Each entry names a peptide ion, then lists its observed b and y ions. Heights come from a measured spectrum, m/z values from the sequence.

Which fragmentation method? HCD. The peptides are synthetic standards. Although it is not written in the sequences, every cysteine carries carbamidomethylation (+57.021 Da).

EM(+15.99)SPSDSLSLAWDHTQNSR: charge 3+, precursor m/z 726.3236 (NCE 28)
- 907.427 ... 100 "y16^2"
- 950.943 ... 77 "y17^2"
- 714.355 ... 45 "y12^2"
- 757.871 ... 45 "y13^2"
- 858.900 ... 42 "y15^2"
- 657.813 ... 35 "y11^2"
- 277.085 ... 30 "b2"
- 815.384 ... 29 "y14^2"
- 1043.465 ... 28 "y8"
- 742.359 ... 24 "y6"
- 1114.502 ... 23 "y9"
- 857.386 ... 22 "y7"
- 557.755 ... 16 "y9^2"
- 1314.619 ... 13 "y11"
- 371.683 ... 11 "y6^2"
- 364.117 ... 6 "b3"
- 175.119 ... 5 "y1"
- 504.252 ... 5 "y4"
- 522.236 ... 5 "y8^2"
- 614.297 ... 4 "y10^2"
- 1227.587 ... 4 "y10"
- 429.197 ... 3 "y7^2"

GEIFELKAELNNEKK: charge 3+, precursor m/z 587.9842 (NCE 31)
- 817.445 ... 100 "b7"
- 745.420 ... 72 "y6"
- 632.336 ... 70 "y5"
- 874.463 ... 69 "y7"
- 945.500 ... 60 "y8"
- 147.113 ... 53 "y1"
- 888.483 ... 35 "b8"
- 1017.525 ... 33 "b9"
- 473.254 ... 32 "y8^2"
- 518.293 ... 27 "y4"
- 275.208 ... 26 "y2"
- 373.214 ... 25 "y6^2"
- 437.735 ... 16 "y7^2"
- 300.155 ... 12 "b3"
- 409.226 ... 10 "b7^2"
- 689.350 ... 9 "b6"
- 444.745 ... 6 "b8^2"
- 788.441 ... 6 "y13^2"
- 658.364 ... 5 "y11^2"
- 1130.609 ... 5 "b10"
- 316.672 ... 4 "y5^2"
- 404.250 ... 4 "y3"
- 447.224 ... 4 "b4"
- 565.808 ... 4 "b10^2"
- 187.071 ... 3 "b2"

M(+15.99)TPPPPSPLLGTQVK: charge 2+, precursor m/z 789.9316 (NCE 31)
- 665.890 ... 100 "y13^2"
- 568.837 ... 55 "y11^2"
- 617.364 ... 40 "y12^2"
- 1136.667 ... 26 "y11"
- 1233.720 ... 17 "y12"
- 1039.615 ... 10 "y10"
- 1330.773 ... 10 "y13"
- 249.090 ... 8 "b2"
- 855.530 ... 6 "y8"
- 147.113 ... 4 "y1"
- 520.311 ... 4 "y10^2"
- 246.181 ... 3 "y2"
- 532.309 ... 3 "y5"
- 942.562 ... 3 "y9"
- 645.393 ... 2 "y6"
- 346.143 ... 1 "b3"
- 428.269 ... 1 "y8^2"